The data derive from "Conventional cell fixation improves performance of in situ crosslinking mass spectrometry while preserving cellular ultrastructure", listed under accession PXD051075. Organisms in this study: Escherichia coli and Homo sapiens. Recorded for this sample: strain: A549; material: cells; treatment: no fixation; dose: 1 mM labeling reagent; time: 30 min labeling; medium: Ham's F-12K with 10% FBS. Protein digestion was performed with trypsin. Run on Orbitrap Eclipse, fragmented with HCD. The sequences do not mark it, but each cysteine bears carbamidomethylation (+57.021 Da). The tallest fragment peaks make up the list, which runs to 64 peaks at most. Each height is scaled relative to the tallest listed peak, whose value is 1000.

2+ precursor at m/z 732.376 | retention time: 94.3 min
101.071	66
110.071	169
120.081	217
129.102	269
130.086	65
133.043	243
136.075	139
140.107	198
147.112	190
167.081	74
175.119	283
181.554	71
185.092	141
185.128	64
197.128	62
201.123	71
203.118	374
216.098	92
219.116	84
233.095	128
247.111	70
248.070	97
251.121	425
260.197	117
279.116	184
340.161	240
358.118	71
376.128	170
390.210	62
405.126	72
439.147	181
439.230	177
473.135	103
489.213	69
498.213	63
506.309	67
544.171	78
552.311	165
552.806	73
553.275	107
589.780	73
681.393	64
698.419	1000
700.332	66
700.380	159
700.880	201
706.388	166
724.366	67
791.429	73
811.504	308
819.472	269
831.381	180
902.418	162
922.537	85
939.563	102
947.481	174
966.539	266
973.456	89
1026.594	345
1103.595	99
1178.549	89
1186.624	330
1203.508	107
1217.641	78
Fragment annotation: 175.119 y1, 506.309 y3, 706.388 y5, 819.472 y6, 966.539 y7, 1103.595 y8, 1217.641 y9, 247.111 b2, 498.213 b4, 219.116 a2, 700.380 p-CH4SO(2+), 110.071 imm H, 120.081 imm F, 700.880 p-CH4SO(2+) M+1
Proposed sequence: M[+15.9949]VNHFIAEFK[+56.0262]R
Reliability: probable
Alternatives: n/a
Molecular formula: C67H102N18O17S | Calculated monoisotopic mass: 1462.7391 Da | Matched intensity: 22% | Cleavages seen: 7 of 10 | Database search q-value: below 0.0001 | Source protein: Heat shock cognate 71 kDa protein (HSPA8, P11142) | Residues: 237-247 | Taxon: Homo sapiens | Precursor neutral mass: 1462.737 Da